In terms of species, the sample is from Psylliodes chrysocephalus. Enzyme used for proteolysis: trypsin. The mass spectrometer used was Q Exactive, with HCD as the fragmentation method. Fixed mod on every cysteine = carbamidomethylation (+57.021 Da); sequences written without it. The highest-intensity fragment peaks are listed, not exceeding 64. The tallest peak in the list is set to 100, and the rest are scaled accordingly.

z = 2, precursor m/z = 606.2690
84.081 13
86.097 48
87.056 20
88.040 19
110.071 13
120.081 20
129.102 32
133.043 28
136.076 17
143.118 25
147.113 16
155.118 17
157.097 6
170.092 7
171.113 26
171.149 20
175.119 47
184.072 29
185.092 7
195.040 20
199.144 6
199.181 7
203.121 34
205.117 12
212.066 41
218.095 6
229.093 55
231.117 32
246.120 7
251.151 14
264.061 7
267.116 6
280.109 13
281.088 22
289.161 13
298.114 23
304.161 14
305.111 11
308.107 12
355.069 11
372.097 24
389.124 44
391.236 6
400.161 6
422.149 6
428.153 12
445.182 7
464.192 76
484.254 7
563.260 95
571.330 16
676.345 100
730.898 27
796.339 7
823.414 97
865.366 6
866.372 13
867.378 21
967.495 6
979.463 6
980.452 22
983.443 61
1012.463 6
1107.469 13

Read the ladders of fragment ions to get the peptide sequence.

The precursor has m/z 606.2690 and charge 2+, which gives a neutral mass of 1210.523 Da.

y-ion series, C-terminus onward, starting at 19.018 (water plus a proton):
y1 175.119: +156.101 = R
y2 304.161: +129.042 = E
y3 464.192: +160.031 = C(+57.02)
y4 563.260: +99.068 = V
y5 676.345: +113.085 = L/I
y6 823.414: +147.069 = F
y7 983.443: +160.029 = C(+57.02)
Step from the last y ion to MH+: 228.09 = a gap that may be M + P, or N + N (this step gives no order)

With a proton (1.007) as the starting point, the b ladder from the N-terminus reads:
b2 229.093: +228.086 = a gap that may be M + P, or N + N (this step gives no order)
b3 389.124: +160.031 = C(+57.02)

So far the sequence reads <228.086>CFLVCER, with masses in place of the unread parts. Each L may be isoleucine.

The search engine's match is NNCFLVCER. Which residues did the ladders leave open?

228.086 Da is NN, whose residues add up to 228.086.
Its calculated mass is 1210.522 Da, and the precursor gives 1210.523.

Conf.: 99%
Ions assigned:
175.119  y1
304.161  y2
464.192  y3
563.260  y4
676.345  y5
823.414  y6
983.443  y7
229.093  b2
389.124  b3
212.066  b2-NH3
372.097  b3-NH3
87.056  a1
280.109  CF-CO internal
308.107  CF internal
422.149  NCF internal
86.097  imm L/I
120.081  imm F
133.043  imm C(cam)